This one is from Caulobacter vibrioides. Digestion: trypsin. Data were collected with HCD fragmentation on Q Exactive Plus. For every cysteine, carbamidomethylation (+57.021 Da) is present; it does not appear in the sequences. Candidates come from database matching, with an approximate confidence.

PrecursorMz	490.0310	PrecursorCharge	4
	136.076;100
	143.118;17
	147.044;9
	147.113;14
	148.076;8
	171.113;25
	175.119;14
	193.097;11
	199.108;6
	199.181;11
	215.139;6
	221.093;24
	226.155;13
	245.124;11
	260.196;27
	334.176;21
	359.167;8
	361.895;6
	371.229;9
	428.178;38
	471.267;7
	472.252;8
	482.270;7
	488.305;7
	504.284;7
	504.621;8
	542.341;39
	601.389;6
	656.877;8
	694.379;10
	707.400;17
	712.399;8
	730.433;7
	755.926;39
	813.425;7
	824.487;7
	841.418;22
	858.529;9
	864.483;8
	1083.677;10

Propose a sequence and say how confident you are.
YGLLPTNDPKKEIVELK - 99%

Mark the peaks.
imm(Y) = 136.076 | internal GL-28 = 143.118 | y1 = 147.113 | internal GL = 171.113 | a2 = 193.097 | internal PT = 199.108 | b2 = 221.093 | internal PK = 226.155 | y2 = 260.196 | b3 = 334.176 | y9^3+ = 361.895 | y3-18 = 371.229 | internal PTND = 428.178 | y4 = 488.305 | y13^3+ = 504.284 | y13^3+ M+1 = 504.621 | y9^2+ = 542.341 | y5 = 601.389 | y11^2+ = 656.877 | y12^2+ = 707.400 | y6 = 730.433 | y13^2+ = 755.926 | y7 = 858.529 | y9 = 1083.677